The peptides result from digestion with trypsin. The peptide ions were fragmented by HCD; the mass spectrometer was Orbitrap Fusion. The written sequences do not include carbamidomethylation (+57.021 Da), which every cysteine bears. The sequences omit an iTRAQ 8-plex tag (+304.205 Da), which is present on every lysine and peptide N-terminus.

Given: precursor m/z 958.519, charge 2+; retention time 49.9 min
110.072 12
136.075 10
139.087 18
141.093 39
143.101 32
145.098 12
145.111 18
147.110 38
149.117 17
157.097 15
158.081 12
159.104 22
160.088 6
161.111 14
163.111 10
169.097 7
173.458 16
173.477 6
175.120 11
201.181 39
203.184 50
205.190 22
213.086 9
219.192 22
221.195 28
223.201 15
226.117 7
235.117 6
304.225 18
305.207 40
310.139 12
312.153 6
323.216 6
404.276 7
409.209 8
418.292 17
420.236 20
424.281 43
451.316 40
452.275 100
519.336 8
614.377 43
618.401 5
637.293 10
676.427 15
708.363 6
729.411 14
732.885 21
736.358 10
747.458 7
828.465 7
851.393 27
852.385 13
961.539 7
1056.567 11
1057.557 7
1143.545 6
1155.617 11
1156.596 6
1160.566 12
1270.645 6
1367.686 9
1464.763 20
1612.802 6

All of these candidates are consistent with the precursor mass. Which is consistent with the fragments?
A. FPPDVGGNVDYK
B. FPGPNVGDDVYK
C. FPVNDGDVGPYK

A
b and y ions that find a matching peak: 11 for A, 7 for B and 6 for C.

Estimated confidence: secure, 99%
Peaks accounted for: 451.316 -> y1 +K, 614.377 -> y2 +Y, 729.411 -> y3 +D, 828.465 -> y4 +V, 1056.567 -> y7 +GGN, 1155.617 -> y8 +V, 1270.645 -> y9 +D, 1367.686 -> y10 +P, 1464.763 -> y11 +P, 732.885 -> y11^2, 452.275 -> b1 +F, 424.281 -> a1, 618.401 -> a3, 310.139 -> internal PPD, 312.153 -> internal PDV, 136.075 -> imm. Y